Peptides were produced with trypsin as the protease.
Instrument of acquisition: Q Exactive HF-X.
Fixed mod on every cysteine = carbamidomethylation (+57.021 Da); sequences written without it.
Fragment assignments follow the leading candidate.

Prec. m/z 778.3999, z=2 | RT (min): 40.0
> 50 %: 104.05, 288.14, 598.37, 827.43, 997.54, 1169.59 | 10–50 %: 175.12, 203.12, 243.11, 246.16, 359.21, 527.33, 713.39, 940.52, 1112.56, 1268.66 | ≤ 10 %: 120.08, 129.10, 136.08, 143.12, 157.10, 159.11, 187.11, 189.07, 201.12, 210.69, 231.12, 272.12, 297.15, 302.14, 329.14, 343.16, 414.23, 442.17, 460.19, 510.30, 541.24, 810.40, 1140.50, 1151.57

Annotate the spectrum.
104.05 imm M, 129.10 a2, 157.10 b2, 175.12 y1, 189.07 int GM, 203.12 int MV-CO, 231.12 int MV, 246.16 y2, 272.12 int VGD, 288.14 b3, 329.14 int VGDG, 343.16 int IND, 510.30 y5-NH3, 527.33 y5, 541.24 b6-H2O, 598.37 y6, 713.39 y7, 810.40 y8-NH3, 827.43 y8, 940.52 y9, 997.54 y10, 1112.56 y11, 1151.57 y12-H2O, 1169.59 y12, 1268.66 y13

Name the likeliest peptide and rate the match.
VGMVGDGINDAPALAR (firm, 99%)

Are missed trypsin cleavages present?
None present.

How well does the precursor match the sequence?
The mass error is +1.8 ppm, as the calculated m/z is 778.3985.

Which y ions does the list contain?
y1, y2, y5, y6, y7, y8, y9, y10, y11, y12 and y13.